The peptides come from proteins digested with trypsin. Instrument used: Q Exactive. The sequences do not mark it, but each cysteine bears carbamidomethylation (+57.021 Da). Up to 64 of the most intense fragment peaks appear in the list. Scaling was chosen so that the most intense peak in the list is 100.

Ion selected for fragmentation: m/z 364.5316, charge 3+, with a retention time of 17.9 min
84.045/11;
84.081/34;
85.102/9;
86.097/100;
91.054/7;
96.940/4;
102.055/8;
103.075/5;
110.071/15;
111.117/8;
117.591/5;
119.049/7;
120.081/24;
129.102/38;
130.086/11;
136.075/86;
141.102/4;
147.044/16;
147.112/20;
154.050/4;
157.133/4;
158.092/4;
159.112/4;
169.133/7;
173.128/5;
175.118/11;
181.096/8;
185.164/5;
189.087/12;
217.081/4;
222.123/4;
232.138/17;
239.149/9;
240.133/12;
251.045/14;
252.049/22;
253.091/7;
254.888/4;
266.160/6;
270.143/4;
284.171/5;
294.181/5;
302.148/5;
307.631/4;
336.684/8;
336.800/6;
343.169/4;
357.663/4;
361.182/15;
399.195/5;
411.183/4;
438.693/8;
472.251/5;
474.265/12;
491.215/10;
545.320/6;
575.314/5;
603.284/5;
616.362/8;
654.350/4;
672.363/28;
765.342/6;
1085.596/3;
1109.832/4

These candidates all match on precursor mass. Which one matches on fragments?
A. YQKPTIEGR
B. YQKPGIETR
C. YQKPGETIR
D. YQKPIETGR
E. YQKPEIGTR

Candidate A. How many b and y ions does each candidate match? 8 for A, 4 for B, 4 for C, 5 for D and 4 for E.

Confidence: 99%
Peak labels: 175.118 [y1] | 232.138 [y2] | 361.182 [y3] | 181.096 [y3++] | 474.265 [y4] | 575.314 [y5] | 672.363 [y6] | 336.684 [y6++] | 158.092 [y1-NH3] | 343.169 [y3-H2O] | 654.350 [y6-H2O] | 84.045 [imm(E-H2O)] | 84.081 [imm(K-NH3)] | 86.097 [imm(L/I)] | 102.055 [imm(E)] | 136.075 [imm(Y)]